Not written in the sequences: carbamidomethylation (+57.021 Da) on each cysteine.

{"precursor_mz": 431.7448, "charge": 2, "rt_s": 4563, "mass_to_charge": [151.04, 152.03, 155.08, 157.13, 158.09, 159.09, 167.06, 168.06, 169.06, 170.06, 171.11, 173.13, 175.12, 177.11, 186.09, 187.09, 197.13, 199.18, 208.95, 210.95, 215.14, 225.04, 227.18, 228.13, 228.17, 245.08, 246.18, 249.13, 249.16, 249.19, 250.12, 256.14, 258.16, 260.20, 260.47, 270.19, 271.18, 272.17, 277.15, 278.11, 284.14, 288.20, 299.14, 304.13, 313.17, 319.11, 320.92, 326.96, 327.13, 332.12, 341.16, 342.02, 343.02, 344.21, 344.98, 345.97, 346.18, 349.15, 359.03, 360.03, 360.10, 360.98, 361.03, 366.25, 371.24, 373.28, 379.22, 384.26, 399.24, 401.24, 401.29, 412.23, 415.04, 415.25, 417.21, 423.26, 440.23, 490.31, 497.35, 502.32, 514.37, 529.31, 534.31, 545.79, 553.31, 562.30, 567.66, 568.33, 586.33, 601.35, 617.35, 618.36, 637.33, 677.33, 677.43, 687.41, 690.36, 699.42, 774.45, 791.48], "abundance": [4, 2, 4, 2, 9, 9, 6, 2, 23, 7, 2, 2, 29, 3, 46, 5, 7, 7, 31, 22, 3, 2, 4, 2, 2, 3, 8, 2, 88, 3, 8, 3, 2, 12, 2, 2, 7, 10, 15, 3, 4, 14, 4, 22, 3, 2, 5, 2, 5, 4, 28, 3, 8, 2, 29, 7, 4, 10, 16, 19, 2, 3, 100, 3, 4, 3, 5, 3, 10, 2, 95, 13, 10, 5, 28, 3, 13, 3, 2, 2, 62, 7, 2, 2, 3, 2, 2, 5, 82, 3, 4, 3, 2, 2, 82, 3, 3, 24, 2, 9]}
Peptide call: YIGPWVK
Confidence in the match: 80%
Other contenders: anything else (prob. 20%)
Precursor neutral mass: 861.475 Da
Annotation: 246.18 -> y2; 529.31 -> y4; 586.33 -> y5; 699.42 -> y6; 277.15 -> b2; 228.17 -> y2-H2O; 249.16 -> a2; 159.09 -> imm(W)
Probably co-isolated: ANYILLR (2+, m/z 431.76): 175.12 -> y1; 186.09 -> b2; 288.20 -> y2; 349.15 -> b3; 401.29 -> y3; 514.37 -> y4; 677.43 -> y5; 791.48 -> y6

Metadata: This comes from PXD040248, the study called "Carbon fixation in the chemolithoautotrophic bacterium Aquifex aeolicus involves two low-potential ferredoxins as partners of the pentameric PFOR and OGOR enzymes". Source species: Aquifex aeolicus. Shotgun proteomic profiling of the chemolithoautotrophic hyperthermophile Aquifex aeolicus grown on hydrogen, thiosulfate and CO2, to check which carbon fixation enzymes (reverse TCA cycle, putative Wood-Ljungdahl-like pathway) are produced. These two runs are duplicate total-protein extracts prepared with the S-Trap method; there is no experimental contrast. Sample details: strain: VF5; material: cells; medium: SME mineral medium with H2/CO2 and thiosulfate; time: late exponential phase; extract: soluble fraction. Cleaved with trypsin. Instrument used: Q Exactive. Fragmentation used: HCD.